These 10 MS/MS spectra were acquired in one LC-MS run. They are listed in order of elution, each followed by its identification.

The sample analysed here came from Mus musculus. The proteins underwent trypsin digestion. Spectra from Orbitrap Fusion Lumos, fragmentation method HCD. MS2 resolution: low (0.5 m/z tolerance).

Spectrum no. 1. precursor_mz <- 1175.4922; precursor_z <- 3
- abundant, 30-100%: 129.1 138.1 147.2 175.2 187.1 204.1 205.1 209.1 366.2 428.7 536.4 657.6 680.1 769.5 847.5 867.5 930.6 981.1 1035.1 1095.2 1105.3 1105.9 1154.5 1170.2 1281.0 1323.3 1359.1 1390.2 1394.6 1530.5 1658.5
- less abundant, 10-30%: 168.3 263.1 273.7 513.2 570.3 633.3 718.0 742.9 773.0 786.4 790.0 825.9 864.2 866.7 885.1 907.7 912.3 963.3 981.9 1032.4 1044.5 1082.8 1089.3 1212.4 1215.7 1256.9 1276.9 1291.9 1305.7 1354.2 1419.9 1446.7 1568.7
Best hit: DM(ox)KGGQDDDDAETGLTEGEGEGEEEKEPENLGK
Confidence: strong, 90%
Calculated monoisotopic mass: 3523.4540 Da
Explained intensity: 24%
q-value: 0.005
Annotated peaks: y1-H2O (129.1), y1 (147.2), y2 (204.1), b2 (263.1), b6 (633.3), y6 (657.6), y12²⁺ (680.1), y14²⁺ (773.0), y7 (786.4), y17²⁺ (930.6), y18²⁺ (981.1), b29³⁺ (1032.4), b13 (1394.6), y27²⁺ (1446.7)

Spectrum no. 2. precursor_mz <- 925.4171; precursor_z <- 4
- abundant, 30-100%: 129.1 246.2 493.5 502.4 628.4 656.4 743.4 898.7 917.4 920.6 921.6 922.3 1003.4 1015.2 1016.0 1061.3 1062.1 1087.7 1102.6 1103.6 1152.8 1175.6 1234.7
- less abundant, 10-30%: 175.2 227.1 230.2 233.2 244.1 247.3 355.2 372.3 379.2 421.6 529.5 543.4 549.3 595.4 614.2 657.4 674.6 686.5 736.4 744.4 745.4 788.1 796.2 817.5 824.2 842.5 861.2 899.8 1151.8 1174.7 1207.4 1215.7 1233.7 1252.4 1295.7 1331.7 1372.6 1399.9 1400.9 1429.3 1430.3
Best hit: FLEEHPGGEEVLREQAGGDATENFEDVGHSTDAR
Confidence: strong, 90%
Calculated monoisotopic mass: 3697.6517 Da
Explained intensity: 29%
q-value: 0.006
Source protein: Cytochrome b5 (Cyb5a, P56395)
Annotated peaks: y1 (175.2), a2 (233.2), y2 (246.2), b3-H2O or y7²⁺ (372.3), y5 (549.3), b5 (656.4), b5 13C (657.4), y12²⁺ (674.6), y6 (686.5), y7 (743.4), y7 13C (744.4), y22³⁺ (788.1), y8 (842.5), y29³⁺ (1015.2), y21²⁺ (1103.6), b33³⁺ (1175.6), y11 or b23²⁺ (1233.7), b26²⁺ (1429.3)

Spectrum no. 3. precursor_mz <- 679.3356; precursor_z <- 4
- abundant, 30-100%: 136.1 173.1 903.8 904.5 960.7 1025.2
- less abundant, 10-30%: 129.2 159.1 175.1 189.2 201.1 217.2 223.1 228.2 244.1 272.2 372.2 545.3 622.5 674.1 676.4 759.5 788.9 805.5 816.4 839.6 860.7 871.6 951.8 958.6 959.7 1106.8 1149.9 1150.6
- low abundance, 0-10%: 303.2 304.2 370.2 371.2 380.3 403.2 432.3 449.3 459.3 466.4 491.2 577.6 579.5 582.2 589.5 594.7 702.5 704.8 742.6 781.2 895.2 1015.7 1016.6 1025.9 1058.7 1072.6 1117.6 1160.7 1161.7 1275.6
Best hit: SLSESYELSSDLQDKQVEMLERK
Confidence: very strong, 99%
Calculated monoisotopic mass: 2713.3116 Da
Explained intensity: 36%
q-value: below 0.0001
Source protein: IQ motif and SEC7 domain-containing protein 1 (Iqsec1, Q8R0S2)
Annotated peaks: y1-H2O (129.2), imm Y (136.1), a2 (173.1), b2 (201.1), y2 (303.2), y6²⁺ (403.2), y3 (432.3), y4 (545.3), y5 (676.4), y11²⁺ (702.5), y6 (805.5), y13²⁺ (816.4), y15²⁺ (903.8), y17-H2O²⁺ or y8-NH3 (1015.7), y19²⁺ (1149.9), y9 (1160.7), y9 13C (1161.7)

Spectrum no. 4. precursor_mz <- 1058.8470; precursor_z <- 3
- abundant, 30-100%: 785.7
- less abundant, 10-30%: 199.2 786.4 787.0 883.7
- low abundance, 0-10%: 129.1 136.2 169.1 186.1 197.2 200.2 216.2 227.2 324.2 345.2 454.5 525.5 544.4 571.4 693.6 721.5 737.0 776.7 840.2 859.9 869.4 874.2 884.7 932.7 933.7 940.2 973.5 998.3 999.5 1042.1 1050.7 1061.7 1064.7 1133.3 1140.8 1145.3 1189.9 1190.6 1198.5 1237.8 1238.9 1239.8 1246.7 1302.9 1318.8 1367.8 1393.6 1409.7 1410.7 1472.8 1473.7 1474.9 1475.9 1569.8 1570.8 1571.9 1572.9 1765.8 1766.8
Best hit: LLSQEEGEYFNVPVPPEGSEGNEELRQK
Confidence: strong, 90%
Calculated monoisotopic mass: 3173.5153 Da
Explained intensity: 55%
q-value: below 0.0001
Source protein: Protein kinase C beta type (Prkcb, P68404)
Annotated peaks: y1-H2O (129.1), imm Y (136.2), a2 (199.2), y3²⁺ (216.2), b2 (227.2), y4 (544.4), b5 (571.4), y13²⁺ (737.0), y14²⁺ (785.7), b8-NH3 (869.4), y16²⁺ (883.7), y8 (973.5), y20²⁺ (1145.3), y11 (1246.7), y23²⁺ (1302.9), b12 (1409.7), b12 13C (1410.7), y13 (1472.8), y13 13C (1473.7), y26²⁺ (1474.9), y14 (1569.8), y14 13C (1570.8), y16 (1765.8)

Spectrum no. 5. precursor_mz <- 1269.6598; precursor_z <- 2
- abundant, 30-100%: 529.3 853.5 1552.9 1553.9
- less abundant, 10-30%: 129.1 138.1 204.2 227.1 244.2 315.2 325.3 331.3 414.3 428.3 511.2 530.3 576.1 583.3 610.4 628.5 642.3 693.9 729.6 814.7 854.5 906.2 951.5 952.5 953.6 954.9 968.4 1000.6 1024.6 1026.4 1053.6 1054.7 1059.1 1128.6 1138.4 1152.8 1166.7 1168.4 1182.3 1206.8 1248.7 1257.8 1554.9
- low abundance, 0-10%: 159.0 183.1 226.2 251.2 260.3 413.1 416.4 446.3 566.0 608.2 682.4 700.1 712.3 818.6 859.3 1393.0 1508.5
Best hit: LTQADISEQPAMTTVVPQVPTSPK
Confidence: strong, 90%
Calculated monoisotopic mass: 2537.3047 Da
Explained intensity: 48%
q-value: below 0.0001
Source protein: Ras association (RalGDS/AF-6) and pleckstrin homology domains 1 (Raph1, F2Z3U3)
Annotated peaks: y1-H2O (129.1), y2-H2O (226.2), y2 (244.2), a3 (315.2), b3-H2O (325.3), y3 (331.3), b4 (414.3), b5-H2O (511.2), y5 or b5 (529.3), y6-H2O (610.4), y6 (628.5), b6 (642.3), b7-NH3 (712.3), y8 (853.5), y8 13C (854.5), y9 (952.5), b9-H2O (968.4), y11 (1152.8), y15 (1552.9), y15 13C (1553.9)

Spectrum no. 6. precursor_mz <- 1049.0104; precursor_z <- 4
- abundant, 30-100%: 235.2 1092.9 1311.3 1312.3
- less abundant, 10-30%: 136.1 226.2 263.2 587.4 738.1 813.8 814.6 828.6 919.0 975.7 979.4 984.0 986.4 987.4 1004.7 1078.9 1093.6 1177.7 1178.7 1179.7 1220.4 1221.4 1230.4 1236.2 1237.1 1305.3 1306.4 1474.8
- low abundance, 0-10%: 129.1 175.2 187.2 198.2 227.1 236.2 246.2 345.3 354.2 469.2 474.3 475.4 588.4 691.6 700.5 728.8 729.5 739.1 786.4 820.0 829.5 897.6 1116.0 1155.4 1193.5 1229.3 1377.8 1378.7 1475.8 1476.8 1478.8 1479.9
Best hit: YVPQQDALEDRIMEFHHSHVGQTPAESDFQLLEVAR
Confidence: very strong, 99%
Calculated monoisotopic mass: 4192.0072 Da
Explained intensity: 40%
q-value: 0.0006
Source protein: FERM, ARHGEF and pleckstrin domain-containing protein 1 (Farp1, F8VPU2)
Annotated peaks: imm Y (136.1), y1 (175.2), a2 (235.2), y2 (246.2), b2 (263.2), y3 (345.3), y4 (474.3), y4 13C (475.4), y5 (587.4), y5 13C (588.4), y6 (700.5), y13²⁺ (738.1), y7 (828.6), y7 13C (829.5), b8-H2O (897.6), y8 (975.7), y28³⁺ (1093.6), y10 (1177.7), y31³⁺ (1193.5), y32³⁺ (1236.2), y34³⁺ (1311.3), y12 (1377.8), y12 13C (1378.7), y13 (1474.8), y13 13C (1475.8)

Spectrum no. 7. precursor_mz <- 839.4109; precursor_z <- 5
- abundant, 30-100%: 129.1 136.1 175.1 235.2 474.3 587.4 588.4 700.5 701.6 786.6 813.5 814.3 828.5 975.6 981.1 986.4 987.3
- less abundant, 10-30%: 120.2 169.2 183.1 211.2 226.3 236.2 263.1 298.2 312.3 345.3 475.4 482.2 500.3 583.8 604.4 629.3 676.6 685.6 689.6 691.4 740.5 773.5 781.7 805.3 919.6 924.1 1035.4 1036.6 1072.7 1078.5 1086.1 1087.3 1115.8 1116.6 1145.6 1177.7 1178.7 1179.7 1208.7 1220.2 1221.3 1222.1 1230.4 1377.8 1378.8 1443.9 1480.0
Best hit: YVPQQDALEDRIMEFHHSHVGQTPAESDFQLLEVAR
Confidence: strong, 90%
Calculated monoisotopic mass: 4192.0072 Da
Explained intensity: 38%
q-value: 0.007
Source protein: FERM, ARHGEF and pleckstrin domain-containing protein 1 (Farp1, F8VPU2)
Annotated peaks: imm F (120.2), imm Y (136.1), y1 (175.1), a2 (235.2), b2 (263.1), y3 (345.3), y4 (474.3), y4 13C (475.4), y5 (587.4), y5 13C (588.4), y12²⁺ or y19-H2O³⁺ (689.6), y6 (700.5), y7 (828.5), y8 (975.6), b27³⁺ (1035.4), y10 (1177.7), y12 (1377.8), y12 13C (1378.8)

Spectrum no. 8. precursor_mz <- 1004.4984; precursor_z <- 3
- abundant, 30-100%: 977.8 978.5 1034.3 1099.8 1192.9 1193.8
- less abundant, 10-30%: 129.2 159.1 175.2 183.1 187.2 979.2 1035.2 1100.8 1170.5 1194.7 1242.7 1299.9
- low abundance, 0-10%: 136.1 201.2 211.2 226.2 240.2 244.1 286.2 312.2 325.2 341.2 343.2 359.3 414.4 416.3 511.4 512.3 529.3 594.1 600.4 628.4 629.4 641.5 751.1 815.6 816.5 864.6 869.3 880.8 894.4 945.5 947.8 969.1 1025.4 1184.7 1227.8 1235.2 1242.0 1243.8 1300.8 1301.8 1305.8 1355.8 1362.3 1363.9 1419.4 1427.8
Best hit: LGDQDVWMLPQVEWQPGETLRGTAER
Confidence: strong, 90%
Calculated monoisotopic mass: 3010.4607 Da
Explained intensity: 45%
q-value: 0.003
Source protein: Large ribosomal subunit protein mL46 (Mrpl46, Q9EQI8)
Annotated peaks: imm W (159.1), y1 (175.2), b4 (414.4), b5-NH3 (512.3), b5 (529.3), b6 (628.4), y13²⁺ (751.1), y14²⁺ (815.6), b8 (945.5), y17²⁺ (977.8), y18²⁺ (1034.3), y19²⁺ (1099.8), y20²⁺ (1192.9), y21²⁺ (1242.0), y22²⁺ (1299.9), y23²⁺ (1363.9), b25²⁺ (1419.4)

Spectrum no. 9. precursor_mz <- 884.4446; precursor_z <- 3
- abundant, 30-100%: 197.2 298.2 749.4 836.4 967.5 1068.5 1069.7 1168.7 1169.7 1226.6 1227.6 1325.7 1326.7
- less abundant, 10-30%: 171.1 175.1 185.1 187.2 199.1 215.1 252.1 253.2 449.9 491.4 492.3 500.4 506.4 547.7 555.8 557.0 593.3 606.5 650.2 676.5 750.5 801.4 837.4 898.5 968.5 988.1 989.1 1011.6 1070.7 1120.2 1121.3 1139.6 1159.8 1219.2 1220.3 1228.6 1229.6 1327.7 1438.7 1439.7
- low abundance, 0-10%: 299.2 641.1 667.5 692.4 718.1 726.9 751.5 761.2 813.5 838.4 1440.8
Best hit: LTTPTYGDLNHLVSATM(ox)SGVTTSLR
Confidence: strong, 90%
Calculated monoisotopic mass: 2650.3272 Da
Explained intensity: 50%
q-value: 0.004
Source protein: Tubulin beta-6 chain (Tubb6, Q922F4)
Annotated peaks: y1 (175.1), a2 (187.2), b2-H2O (197.2), b2 (215.1), b3-H2O (298.2), y6 (676.5), y16-H2O²⁺ (836.4), y9 (967.5), y9 13C (968.5), y19²⁺ (988.1), y10 (1068.5), y20²⁺ (1069.7), y21²⁺ (1120.2), y11 (1139.6), y22²⁺ (1168.7), y23²⁺ (1219.2), y12 (1226.6), y12 13C (1227.6), y13 (1325.7), y14 (1438.7), y14 13C (1439.7)

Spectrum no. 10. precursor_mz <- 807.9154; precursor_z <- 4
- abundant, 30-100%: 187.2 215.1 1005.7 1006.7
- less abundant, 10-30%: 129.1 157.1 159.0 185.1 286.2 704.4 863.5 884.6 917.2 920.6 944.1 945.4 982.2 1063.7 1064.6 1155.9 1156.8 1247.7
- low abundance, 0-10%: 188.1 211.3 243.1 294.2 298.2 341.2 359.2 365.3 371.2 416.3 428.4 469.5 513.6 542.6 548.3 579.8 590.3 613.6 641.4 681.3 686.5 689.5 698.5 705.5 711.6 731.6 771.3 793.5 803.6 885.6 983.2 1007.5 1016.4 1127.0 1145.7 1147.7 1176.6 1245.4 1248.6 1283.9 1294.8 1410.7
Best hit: TIALNQVEDVRTVLEHYALEDDPLEAFK
Confidence: very strong, 99%
Calculated monoisotopic mass: 3227.6350 Da
Explained intensity: 52%
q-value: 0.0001
Source protein: Mitochondrial import inner membrane translocase subunit TIM50 (Timm50, Q9D880)
Annotated peaks: y1-H2O (129.1), a2 (187.2), b2 (215.1), b3 (286.2), y2 (294.2), y3 (365.3), b6 (641.4), y6-H2O (686.5), y6 (704.4), y6 13C (705.5), parent-H2O⁴⁺ (803.6), y22³⁺ (863.5), y16²⁺ (945.4), y25³⁺ (982.2), y26³⁺ (1005.7), y9 (1063.7), y18-H2O²⁺ (1064.6), y10 (1176.6), y21²⁺ (1245.4), y11 (1247.7), y11 13C (1248.6), y22²⁺ (1294.8), y12 (1410.7)